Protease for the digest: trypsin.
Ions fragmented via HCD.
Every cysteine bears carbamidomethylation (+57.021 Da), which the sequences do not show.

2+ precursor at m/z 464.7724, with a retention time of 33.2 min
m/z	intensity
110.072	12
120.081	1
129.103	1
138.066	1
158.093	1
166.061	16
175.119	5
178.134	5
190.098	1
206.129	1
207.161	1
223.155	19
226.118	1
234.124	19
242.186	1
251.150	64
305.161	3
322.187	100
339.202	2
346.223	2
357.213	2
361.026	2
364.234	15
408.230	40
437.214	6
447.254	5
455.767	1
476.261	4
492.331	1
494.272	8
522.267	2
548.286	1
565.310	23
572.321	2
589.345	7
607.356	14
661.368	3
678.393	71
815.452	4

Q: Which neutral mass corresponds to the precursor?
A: A neutral mass of 927.530 Da follows from (m/z − 1.00728) × 2.

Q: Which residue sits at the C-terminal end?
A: Arginine, R.

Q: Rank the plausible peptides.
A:
1) LHLKDFR, 99%

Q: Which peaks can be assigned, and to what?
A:
mz,ion
110.072,imm H
120.081,imm F
158.093,y(1)-NH3
175.119,y(1)
223.155,a(2)
242.186,int(LK)
251.150,b(2)
305.161,y(2)-NH3
322.187,y(2)
346.223,b(3)-H2O
357.213,int(LKD)
364.234,b(3)
408.230,y(6)(2+)
437.214,y(3)
455.767,prec-H2O(2+)
492.331,b(4)
494.272,int(HLKD)
548.286,y(4)-NH3
565.310,y(4)
589.345,b(5)-H2O
607.356,b(5)
661.368,y(5)-NH3
678.393,y(5)
815.452,y(6)

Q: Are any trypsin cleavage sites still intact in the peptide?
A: n = 1; after K4.

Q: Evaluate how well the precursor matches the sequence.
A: Using the theoretical m/z of 464.7718, one obtains an error of +1.3 ppm.

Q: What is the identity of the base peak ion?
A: m/z 322.187 = y(2); the last 2 residues (FR), charge 1+.